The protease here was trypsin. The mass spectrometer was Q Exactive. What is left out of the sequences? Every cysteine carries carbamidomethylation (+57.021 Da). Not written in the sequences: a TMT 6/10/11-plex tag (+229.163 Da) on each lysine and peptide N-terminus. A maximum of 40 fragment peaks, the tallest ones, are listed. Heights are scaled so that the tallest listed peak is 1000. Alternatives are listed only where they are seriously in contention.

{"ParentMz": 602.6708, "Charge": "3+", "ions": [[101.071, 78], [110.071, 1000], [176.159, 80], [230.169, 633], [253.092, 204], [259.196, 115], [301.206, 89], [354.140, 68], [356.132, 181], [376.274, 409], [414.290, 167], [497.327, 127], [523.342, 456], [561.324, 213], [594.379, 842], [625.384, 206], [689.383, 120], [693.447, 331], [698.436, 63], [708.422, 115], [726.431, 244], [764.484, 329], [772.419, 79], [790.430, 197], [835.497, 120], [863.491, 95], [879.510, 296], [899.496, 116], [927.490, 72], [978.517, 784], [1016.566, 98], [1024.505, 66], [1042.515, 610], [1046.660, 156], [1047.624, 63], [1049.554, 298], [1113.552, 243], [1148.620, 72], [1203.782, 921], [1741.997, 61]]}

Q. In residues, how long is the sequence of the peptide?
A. Length: 12 residues.

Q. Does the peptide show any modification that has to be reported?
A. Yes, this peptide carries oxidation on M3.

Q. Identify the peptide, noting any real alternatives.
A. ALM(+15.99)QTHDAVAFK [99%]

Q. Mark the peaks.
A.
  110.071 immonium H
  594.379 y3
  978.517 b7-CH4SO
  230.169 intact tag
  1042.515 b7
  523.342 y2
  376.274 y1
  693.447 y4
  764.484 y5
  1049.554 b8-CH4SO
  879.510 y6
  726.431 b5-CH4SO
  1113.552 b8
  561.324 b3
  625.384 b4-CH4SO
  253.092 internal HD
  790.430 b5
  414.290 b2
  497.327 b3-CH4SO
  689.383 b4
  899.496 a6
  1016.566 y7
  863.491 b6-CH4SO
  301.206 b1
  772.419 b5-H2O
  101.071 immonium Q
  927.490 b6
  1148.620 b9-CH4SO
  354.140 internal THD
  1024.505 b7-H2O

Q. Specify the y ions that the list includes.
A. y1, y2, y3, y4, y5, y6 and y7.

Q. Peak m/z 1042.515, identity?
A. The ion b7 gives the peak at m/z 1042.515; it corresponds to the first 7 residues (ALMQTHD), charge 1+.